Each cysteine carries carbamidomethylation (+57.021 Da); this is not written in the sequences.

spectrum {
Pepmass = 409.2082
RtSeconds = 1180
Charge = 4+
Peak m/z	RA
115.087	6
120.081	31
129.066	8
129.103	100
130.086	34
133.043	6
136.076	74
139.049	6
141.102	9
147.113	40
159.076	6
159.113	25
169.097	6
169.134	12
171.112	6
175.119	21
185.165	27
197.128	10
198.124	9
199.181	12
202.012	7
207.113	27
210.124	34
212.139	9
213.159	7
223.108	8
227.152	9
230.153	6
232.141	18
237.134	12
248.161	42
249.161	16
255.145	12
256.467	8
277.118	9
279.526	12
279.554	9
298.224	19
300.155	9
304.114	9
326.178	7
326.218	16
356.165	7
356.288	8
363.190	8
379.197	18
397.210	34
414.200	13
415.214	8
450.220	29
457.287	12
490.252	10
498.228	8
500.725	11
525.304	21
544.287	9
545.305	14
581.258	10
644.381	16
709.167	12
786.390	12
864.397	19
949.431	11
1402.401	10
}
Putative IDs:
- NPVHNGHALLMSDTK: 90%
PTMs: none
Formula: C69H112N22O22S
Theoretical neutral mass: 1632.8042 Da
Intensity explained: 27%
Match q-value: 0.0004
Order not fixed by the main ion series: N1-A8
Identified fragments: 147.113 = y(1) | 248.161 = y(2) | 363.190 = y(3) | 450.220 = y(4) | 581.258 = y(5) | 414.200 = b(8)++ | 129.103 = y(1)-H2O | 130.086 = y(1)-NH3 | 230.153 = y(2)-H2O

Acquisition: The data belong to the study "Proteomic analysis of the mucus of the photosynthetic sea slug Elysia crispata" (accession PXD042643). Sample organism: Elysia crispata. Sample conditions: material: mucus; time: adult. Digest: trypsin. Spectra were recorded on Q Exactive using HCD fragmentation.